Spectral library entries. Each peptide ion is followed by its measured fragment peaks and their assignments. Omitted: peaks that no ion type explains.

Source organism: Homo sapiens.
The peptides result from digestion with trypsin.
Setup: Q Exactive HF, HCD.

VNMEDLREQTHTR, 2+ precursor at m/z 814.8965
175.119 (Intensität 39) y(1)
197.092 (Intensität 3) b(2)-NH3
214.119 (Intensität 17) b(2)
259.141 (Intensität 3) y(2)-NH3
276.167 (Intensität 7) y(2)
345.159 (Intensität 4) b(3)
396.198 (Intensität 3) y(3)-NH3
413.228 (Intensität 7) y(3)
512.273 (Intensität 5) y(8)-NH3++
514.272 (Intensität 5) y(4)
520.785 (Intensität 100) y(8)++
569.782 (Intensität 3) y(9)-NH3++
578.297 (Intensität 13) y(9)++
642.338 (Intensität 12) y(5)
699.822 (Intensität 4) y(11)-NH3++
708.337 (Intensität 4) y(11)++
708.836 (Intensität 4) y(11)++ 13C
727.838 (Intensität 4) b(12)++
753.360 (Intensität 4) y(6)-H2O
756.846 (Intensität 5) y(12)-NH3++
757.349 (Intensität 6) y(12)-NH3++ 13C
765.374 (Intensität 4) y(12)++
771.373 (Intensität 13) y(6)
805.888 (Intensität 21) parent-H2O++
806.383 (Intensität 58) parent-NH3++
858.417 (Intensität 4) b(7)
910.451 (Intensität 6) y(7)-NH3
987.452 (Intensität 5) b(8)
1023.530 (Intensität 5) y(8)-NH3
1138.557 (Intensität 10) y(9)-NH3
1188.567 (Intensität 4) a(10)
1216.554 (Intensität 5) b(10)
1267.599 (Intensität 6) y(10)-NH3
1353.613 (Intensität 3) b(11)
1354.620 (Intensität 4) b(11) 13C
1398.627 (Intensität 4) y(11)-NH3
1454.693 (Intensität 4) b(12)
Confidence in the match: 99%

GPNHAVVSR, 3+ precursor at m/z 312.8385
70.066 (Intensität 90) P immonium
72.082 (Intensität 82) V immonium
110.072 (Intensität 40) H immonium
112.088 (Intensität 8) R-NH3 immonium
127.087 (Intensität 58) a(2)
143.118 (Intensität 9) internal AV-CO
155.082 (Intensität 10) b(2)
158.093 (Intensität 7) y(1)-NH3
171.113 (Intensität 5) internal AV
175.119 (Intensität 38) y(1)
209.104 (Intensität 5) internal HA
245.125 (Intensität 12) y(2)-NH3
252.110 (Intensität 22) internal NH
262.152 (Intensität 54) y(2)
293.831 (Intensität 26) y(8)+++
334.696 (Intensität 22) y(6)++
343.210 (Intensität 7) y(3)-H2O
349.163 (Intensität 14) internal PNH
361.220 (Intensität 100) y(3)
378.189 (Intensität 6) a(4)
383.205 (Intensität 18) y(7)-NH3++
391.718 (Intensität 27) y(7)++
406.183 (Intensität 6) b(4)
420.200 (Intensität 14) internal PNHA
431.732 (Intensität 6) y(8)-NH3++
460.290 (Intensität 38) y(4)
477.221 (Intensität 9) b(5)
531.328 (Intensität 42) y(5)
576.290 (Intensität 6) b(6)
668.382 (Intensität 7) y(6)
Confidence in the match: 99%